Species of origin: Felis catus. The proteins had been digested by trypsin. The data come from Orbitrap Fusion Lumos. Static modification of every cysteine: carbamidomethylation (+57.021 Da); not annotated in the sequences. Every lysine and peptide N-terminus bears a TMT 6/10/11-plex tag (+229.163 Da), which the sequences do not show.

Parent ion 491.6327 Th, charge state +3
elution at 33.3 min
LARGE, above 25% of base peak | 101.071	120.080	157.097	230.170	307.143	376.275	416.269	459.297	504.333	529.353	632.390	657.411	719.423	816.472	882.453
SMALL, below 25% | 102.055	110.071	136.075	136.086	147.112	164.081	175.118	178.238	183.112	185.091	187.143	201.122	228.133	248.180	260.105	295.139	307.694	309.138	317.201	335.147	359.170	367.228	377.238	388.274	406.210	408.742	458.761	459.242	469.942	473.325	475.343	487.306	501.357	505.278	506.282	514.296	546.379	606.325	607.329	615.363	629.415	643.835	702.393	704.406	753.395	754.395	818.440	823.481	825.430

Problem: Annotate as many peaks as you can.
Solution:
529.353 → b(3)
376.275 → y(1)
657.411 → b(4)
416.269 → b(2)
230.170 → tag ion
504.333 → y(2)
157.097 → int(PS-CO)
632.390 → y(3)
816.472 → y(5)
719.423 → y(4)
101.071 → imm Q
629.415 → a(4)
615.363 → y(3)-NH3
487.306 → y(2)-NH3
317.201 → b(1)
388.274 → a(2)
408.742 → y(5)++
823.481 → b(6)-H2O
185.091 → int(PS)
501.357 → a(3)
702.393 → y(4)-NH3

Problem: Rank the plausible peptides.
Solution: SVLQPSQQK
Estimated probability: 0.99

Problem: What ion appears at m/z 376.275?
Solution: Ion: y(1). m/z: 376.275. Corresponds to the last residue (K), charge 1+.

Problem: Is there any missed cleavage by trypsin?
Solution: None were missed.